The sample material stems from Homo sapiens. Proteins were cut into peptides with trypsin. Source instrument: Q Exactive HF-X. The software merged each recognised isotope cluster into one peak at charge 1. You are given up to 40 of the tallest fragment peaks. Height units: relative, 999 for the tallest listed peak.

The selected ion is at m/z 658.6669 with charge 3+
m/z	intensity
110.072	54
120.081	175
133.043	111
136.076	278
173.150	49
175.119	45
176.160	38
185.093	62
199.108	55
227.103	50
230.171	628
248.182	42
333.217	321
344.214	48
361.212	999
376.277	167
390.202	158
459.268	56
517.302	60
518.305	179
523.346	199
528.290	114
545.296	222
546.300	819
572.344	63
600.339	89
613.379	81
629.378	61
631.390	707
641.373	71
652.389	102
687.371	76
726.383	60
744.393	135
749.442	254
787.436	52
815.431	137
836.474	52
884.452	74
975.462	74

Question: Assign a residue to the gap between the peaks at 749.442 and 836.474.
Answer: The two peaks differ by 87.032; this matches serine (S), residue mass 87.032.

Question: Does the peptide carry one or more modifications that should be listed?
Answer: Yes, this peptide carries a TMT 6/10/11-plex tag on the N-terminus, carbamidomethylation on C1, carbamidomethylation on C7 and a TMT 6/10/11-plex tag on K13.

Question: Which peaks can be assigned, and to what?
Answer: {"376.277": "y1 +K(tmt)", "523.346": "y2 +F", "652.389": "y3 +E", "749.442": "y4 +P", "836.474": "y5 +S", "390.202": "b1 +(tmt)-C(cam)", "600.339": "b3 +PL", "687.371": "b4 +S", "744.393": "b5 +G", "815.431": "b6 +A", "975.462": "b7 +C(cam)", "726.383": "b5-18", "572.344": "a3", "787.436": "a6", "120.081": "Imm-F", "133.043": "Imm-C(cam)", "136.076": "Imm-Y", "230.171": "cleaved tag"}

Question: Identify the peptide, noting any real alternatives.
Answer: (tmt)-C(cam)PLSGAC(cam)YSPEFK(tmt) (99%)